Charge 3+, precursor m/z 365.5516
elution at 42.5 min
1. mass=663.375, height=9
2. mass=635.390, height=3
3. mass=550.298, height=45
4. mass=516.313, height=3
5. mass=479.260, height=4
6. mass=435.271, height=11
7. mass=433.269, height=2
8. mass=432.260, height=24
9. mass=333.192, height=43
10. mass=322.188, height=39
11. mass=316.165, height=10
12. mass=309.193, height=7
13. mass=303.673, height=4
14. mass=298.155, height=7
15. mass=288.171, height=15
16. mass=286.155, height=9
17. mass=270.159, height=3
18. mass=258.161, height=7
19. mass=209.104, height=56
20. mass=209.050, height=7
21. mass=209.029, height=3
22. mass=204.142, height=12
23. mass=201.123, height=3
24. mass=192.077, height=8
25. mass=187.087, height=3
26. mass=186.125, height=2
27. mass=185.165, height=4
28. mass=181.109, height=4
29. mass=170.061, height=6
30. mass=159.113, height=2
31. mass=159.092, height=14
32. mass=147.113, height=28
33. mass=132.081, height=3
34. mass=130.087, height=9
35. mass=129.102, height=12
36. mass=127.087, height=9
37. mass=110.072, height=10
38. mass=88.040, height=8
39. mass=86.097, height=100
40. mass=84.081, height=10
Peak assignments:
147.113,y1 +K
333.192,y2 +W
432.260,y3 +V
209.104,b2 +AH
322.188,b3 +I
435.271,b4 +L
550.298,b5 +D
129.102,y1-H2O
130.087,y1-NH3
316.165,y2-NH3
181.109,a2
258.161,int(VW-CO)
286.155,int(VW)
479.260,int(HILD)
84.081,immonium K-NH3
86.097,immonium L/I
88.040,immonium D
110.072,immonium H
159.092,immonium W
First choice: AHILDLVWK 99%
Modified residues: none
Calculated monoisotopic mass: 1093.6284 Da
Mass error: +4.2 ppm
Cleavages seen: 7 of 8
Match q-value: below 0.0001
Neutral mass: 1093.633 Da
Order not shown by the fragments: A1-H2

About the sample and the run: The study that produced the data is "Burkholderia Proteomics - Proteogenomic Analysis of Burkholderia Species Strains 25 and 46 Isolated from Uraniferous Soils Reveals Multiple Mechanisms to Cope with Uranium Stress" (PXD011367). This sample is of Burkholderia sp. H5.7(2011) origin. The sample: strain: SRS-46; genome: SAMN08567954; material: cells; treatment: untreated (no uranium); dose: 0 µM uranium; time: 1 day; medium: 4 M medium with 0.04% yeast extract. The digestion used trypsin. Recorded on Q Exactive.